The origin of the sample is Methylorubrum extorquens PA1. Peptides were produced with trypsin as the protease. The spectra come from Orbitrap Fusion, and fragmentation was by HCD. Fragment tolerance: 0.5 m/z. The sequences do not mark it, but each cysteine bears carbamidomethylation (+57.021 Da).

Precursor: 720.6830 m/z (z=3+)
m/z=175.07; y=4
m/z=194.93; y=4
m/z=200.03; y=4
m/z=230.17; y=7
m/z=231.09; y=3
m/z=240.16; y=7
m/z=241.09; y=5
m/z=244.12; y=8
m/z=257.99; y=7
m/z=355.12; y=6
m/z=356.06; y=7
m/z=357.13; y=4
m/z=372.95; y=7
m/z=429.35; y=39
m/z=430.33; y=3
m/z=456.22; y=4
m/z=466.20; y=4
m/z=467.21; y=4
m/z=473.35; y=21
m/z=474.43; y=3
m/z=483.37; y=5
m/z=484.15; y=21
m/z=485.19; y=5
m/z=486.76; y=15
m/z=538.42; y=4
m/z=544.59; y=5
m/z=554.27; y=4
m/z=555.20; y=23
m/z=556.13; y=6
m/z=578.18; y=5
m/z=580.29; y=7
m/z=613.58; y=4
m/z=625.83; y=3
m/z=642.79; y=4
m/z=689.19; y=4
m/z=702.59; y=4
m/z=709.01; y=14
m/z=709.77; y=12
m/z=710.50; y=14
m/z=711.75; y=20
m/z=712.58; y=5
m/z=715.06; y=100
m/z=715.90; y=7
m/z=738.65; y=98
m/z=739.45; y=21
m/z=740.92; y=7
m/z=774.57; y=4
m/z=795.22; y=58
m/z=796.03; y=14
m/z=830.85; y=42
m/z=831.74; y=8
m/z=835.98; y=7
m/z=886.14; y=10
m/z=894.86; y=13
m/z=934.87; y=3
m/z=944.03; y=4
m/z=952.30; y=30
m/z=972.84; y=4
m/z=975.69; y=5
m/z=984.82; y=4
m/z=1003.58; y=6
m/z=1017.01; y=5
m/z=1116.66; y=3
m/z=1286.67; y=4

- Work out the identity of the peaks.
  y1 +R at 175.07, y4 +QGI at 473.35, y7^2 +LRD at 429.35, y13^2 at 738.65, y14^2 +L at 795.22, y15^2 +A at 830.85, y16^2 +Q at 894.86, y17^2 +D at 952.30, b2 +QE at 257.99, b13^2 at 709.01, y4-17 at 456.22, b2-18 at 240.16, b3-18 at 355.12, b3-17 at 356.06, b4-17 at 484.15, b5-17 at 555.20, a2 at 230.17, y8^2 or y13-18^3 at 486.76, p-18^3 at 715.06, y4 isotope at 474.43, b4-17 isotope at 485.19, b5-17 isotope at 556.13

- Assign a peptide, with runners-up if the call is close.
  {"QEDQALGPYADDLRDQGIR": "99%"}